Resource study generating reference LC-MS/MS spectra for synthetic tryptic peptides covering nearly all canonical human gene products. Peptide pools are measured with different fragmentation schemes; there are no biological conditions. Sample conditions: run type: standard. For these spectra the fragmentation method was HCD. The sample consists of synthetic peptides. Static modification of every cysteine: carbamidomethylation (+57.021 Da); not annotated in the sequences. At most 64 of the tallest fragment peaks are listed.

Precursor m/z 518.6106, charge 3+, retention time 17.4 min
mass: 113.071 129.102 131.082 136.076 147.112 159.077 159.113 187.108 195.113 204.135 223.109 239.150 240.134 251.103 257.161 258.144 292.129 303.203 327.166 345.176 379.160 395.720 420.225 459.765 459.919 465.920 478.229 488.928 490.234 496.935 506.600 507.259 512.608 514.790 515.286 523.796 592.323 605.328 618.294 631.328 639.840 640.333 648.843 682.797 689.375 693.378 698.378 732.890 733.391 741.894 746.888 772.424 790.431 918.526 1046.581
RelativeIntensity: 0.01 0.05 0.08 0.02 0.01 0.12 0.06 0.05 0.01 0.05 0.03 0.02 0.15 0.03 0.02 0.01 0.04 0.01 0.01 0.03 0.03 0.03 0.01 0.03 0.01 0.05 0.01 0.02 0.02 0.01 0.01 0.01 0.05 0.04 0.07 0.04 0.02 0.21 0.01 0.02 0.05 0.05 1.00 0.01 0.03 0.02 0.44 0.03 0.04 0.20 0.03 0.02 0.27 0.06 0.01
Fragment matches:
  147.112 y1
  204.135 y2
  303.203 y3
  693.378 y7
  790.431 y8
  395.720 y8(2+)
  918.526 y9
  459.765 y9(2+)
  1046.581 y10
  523.796 y10(2+)
  605.328 y11(2+)
  648.843 y12(2+)
  698.378 y13(2+)
  465.920 y13(3+)
  741.894 y14(2+)
  159.077 b2
  258.144 b3
  345.176 b4
  129.102 y1-H2O
  187.108 y2-NH3
  772.424 y8-H2O
  514.790 y10-H2O(2+)
  515.286 y10-NH3(2+)
  639.840 y12-H2O(2+)
  640.333 y12-NH3(2+)
  689.375 y13-H2O(2+)
  732.890 y14-H2O(2+)
  240.134 b3-H2O
  327.166 b4-H2O
  490.234 b5-H2O
  618.294 b6-H2O
  131.082 a2
  512.608 prec-H2O(3+)
  223.109 int. SY-CO
  251.103 int. SY
  257.161 int. QK
  292.129 int. YQ
  379.160 int. SYQ
  420.225 int. YQK
  478.229 int. VSYQ
  507.259 int. SYQK
  136.076 immonium Y
  733.391 y14-H2O(2+)+i
Peptide: ASVSYQKPTSTTVGK, near certain, 99%
PTMs: none
Calculated mass: 1552.8097 Da
Error: +0.2 ppm
Intensity explained: 94%